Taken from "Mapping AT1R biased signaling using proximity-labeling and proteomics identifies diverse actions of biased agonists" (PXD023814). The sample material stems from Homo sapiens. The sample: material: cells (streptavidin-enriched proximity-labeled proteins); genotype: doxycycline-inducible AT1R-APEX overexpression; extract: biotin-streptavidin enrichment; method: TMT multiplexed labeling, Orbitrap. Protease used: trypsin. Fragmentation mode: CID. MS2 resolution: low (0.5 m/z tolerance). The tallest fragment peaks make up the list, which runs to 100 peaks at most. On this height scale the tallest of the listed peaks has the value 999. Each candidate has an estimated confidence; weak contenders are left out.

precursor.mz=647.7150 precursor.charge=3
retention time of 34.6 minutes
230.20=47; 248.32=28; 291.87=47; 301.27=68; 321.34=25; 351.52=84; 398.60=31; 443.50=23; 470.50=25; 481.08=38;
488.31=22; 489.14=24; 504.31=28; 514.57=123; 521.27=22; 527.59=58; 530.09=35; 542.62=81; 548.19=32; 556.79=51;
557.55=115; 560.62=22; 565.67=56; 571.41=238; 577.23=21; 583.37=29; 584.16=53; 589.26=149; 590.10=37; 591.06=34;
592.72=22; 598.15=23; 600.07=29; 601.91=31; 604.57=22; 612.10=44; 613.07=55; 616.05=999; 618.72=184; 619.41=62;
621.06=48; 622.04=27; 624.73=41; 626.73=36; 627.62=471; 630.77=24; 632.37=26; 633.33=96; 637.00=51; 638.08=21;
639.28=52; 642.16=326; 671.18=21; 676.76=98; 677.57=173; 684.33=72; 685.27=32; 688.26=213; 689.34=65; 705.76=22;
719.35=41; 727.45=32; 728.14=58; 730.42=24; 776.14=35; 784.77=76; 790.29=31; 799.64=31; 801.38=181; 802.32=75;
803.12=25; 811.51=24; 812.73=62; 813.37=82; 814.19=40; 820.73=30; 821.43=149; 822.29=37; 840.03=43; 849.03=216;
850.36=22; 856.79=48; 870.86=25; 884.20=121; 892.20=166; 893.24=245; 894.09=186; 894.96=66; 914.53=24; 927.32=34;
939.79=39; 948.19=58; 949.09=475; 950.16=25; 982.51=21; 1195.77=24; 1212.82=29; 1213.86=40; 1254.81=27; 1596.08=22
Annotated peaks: b1 (301.27), y5 (488.31), b7++ or y10++ (514.57), y6 (589.26), y6 iso1 (590.10), b9-H2O++ or b9-NH3++ (618.72), b9++ (627.62), b10++ (676.76), y7 (688.26), y7 iso1 (689.34), b11++ (727.45), y8 (801.38), y8 iso1 (802.32), b13++ (813.37), y15++ (821.43), b15++ (884.20), y9 (914.53)
Match: [+229.1629]-APR[+28.0313]FPSNIIVTNGAAR (60%)